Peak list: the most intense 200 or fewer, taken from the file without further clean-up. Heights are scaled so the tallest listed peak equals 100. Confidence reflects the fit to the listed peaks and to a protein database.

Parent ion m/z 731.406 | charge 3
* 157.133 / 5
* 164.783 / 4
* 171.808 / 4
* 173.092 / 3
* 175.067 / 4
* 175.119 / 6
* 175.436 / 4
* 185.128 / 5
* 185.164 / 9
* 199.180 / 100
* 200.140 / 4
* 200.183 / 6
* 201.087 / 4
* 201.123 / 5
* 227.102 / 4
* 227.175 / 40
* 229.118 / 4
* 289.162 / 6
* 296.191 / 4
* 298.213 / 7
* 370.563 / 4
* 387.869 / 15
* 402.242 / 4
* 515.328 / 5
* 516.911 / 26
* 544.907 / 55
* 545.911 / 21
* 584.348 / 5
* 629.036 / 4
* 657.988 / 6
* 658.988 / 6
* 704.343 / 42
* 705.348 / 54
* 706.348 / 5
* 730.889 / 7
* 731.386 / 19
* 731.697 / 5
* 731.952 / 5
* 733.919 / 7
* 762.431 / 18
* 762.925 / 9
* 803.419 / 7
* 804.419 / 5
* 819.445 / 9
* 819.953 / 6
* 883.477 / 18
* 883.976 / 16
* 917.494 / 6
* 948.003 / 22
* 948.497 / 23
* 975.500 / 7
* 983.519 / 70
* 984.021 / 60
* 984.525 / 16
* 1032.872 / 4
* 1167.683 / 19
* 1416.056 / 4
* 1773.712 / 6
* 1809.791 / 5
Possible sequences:
1) IIAEGANGPTTPKADQILINR [99%]
Mods: none
Matched intensity: 57%
Protein: Glutamate dehydrogenase (TRIADDRAFT_36699, B3SB32)
Location: 351-371
Order taken from the database: G5-A6, P9-T11, P12-I17
Assigned peaks: 175.119 is y1 | 289.162 is y2 | 402.242 is y3 | 515.328 is y4 | 1167.683 is y10 | 584.348 is y10²⁺ | 733.919 is y13²⁺ | 762.431 is y14²⁺ | 819.445 is y15²⁺ | 883.477 is y17²⁺ | 948.003 is y18²⁺ | 983.519 is y19²⁺ | 227.175 is b2 | 298.213 is b3 | 199.180 is a2 | 157.133 is int IA-CO | 173.092 is int AE-CO | 185.128 is int IA | 200.140 is int KA | 201.087 is int AE | 200.183 is a2 isotope | 819.953 is y15²⁺ isotope | 883.976 is y17²⁺ isotope | 948.497 is y18²⁺ isotope | 984.021 is y19²⁺ isotope | 984.525 is y19²⁺ 2nd isotope

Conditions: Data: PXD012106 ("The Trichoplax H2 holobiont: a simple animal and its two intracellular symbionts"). The sample comes from Trichoplax sp. H2. Sample details: material: whole animals. The protein sample was treated with trypsin for digestion. Recorded with HCD fragmentation (instrument: Q Exactive).